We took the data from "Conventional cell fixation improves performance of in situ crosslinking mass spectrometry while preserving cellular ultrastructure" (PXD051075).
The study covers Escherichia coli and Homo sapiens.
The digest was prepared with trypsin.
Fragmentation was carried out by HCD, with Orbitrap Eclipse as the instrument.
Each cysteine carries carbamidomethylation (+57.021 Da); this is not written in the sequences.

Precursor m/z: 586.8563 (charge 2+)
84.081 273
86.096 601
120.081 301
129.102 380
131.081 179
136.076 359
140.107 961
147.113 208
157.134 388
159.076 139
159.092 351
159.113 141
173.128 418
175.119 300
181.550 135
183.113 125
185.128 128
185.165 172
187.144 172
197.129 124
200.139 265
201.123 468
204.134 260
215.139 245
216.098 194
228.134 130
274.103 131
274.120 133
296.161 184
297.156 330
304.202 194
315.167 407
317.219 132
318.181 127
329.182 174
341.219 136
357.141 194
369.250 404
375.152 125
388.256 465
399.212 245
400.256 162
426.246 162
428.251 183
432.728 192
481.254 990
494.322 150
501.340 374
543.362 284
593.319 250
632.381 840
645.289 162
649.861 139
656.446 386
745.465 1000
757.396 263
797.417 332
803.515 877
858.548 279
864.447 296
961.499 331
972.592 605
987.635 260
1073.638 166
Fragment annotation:
147.113	y1 +K
204.134	y2 +G
388.256	y3 +K(+56.03)
501.340	y4 +L
632.381	y5 +M
745.465	y6 +L
858.548	y7 +L
972.592	y8 +N
1073.638	y9 +T
201.123	b2 +VT
315.167	b3 +N
428.251	b4 +L
129.102	y1-H2O
183.113	b2-H2O
297.156	b3-H2O
173.128	a2
400.256	a4
329.182	internal-TNL
341.219	internal-NLL
84.081	imm(K-NH3)
86.096	imm(L/I)
Possible peptides:
1. VTNLLMLK(+56.03)GK (good)
Mods: propionylation on K8; Calculated monoisotopic mass: 1171.6999 Da; Precursor mass error: -1.5 ppm; Intensity explained: 40%; Bond coverage: 9 of 9; Residues the ladder does not order: none